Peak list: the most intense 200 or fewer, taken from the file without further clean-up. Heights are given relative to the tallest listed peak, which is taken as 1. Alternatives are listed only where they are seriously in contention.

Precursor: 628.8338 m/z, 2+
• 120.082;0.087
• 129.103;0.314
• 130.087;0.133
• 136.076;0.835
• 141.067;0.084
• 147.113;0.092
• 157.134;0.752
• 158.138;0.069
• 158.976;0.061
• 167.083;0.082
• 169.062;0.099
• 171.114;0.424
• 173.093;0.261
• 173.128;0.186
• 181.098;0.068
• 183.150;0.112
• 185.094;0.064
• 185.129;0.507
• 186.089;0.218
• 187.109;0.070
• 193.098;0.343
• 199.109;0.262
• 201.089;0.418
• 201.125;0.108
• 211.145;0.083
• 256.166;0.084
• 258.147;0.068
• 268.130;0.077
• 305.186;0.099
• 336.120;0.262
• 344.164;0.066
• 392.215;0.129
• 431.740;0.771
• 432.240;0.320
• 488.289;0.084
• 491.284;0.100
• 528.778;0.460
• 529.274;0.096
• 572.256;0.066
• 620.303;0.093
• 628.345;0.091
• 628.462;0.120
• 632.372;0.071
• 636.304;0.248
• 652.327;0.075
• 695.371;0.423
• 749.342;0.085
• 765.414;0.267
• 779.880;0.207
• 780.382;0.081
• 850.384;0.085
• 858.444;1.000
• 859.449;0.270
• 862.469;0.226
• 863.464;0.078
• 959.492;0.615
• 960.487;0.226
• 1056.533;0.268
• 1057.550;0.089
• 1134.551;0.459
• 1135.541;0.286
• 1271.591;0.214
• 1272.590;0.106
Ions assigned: y1 = 147.113; y3 = 305.186; y4 = 392.215; y5 = 491.284; y7 = 695.371; y8 = 858.444; y9 = 959.492; y10 = 1056.533; y10^2 = 528.778; b2 = 201.125; y1-H2O = 129.103; y1-NH3 = 130.087; a2 = 173.128; imm F = 120.082; imm Y = 136.076; y8+i = 859.449; y9+i = 960.487
Match: ISPTYGFVSGTK, probability 0.99
Elemental formula: C58H89N13O18
Mass error: +6.5 ppm
Matched intensity: 38%
Cleavages seen: 8 of 11
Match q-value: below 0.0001
Neutral mass: 1255.653 Da
Residues whose order the peaks leave open: I1-S2, G6-F7, G10-T11

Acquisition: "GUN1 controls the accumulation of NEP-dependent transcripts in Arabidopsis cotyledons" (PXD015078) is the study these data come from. Source species: Arabidopsis thaliana. Sample details: strain: Col-0; genotype: wild type; material: seedlings (cotyledons); treatment: lincomycin; time: 6 days after sowing; extract: soluble protein fraction. The proteins were cleaved with trypsin. Spectra were acquired on Q Exactive.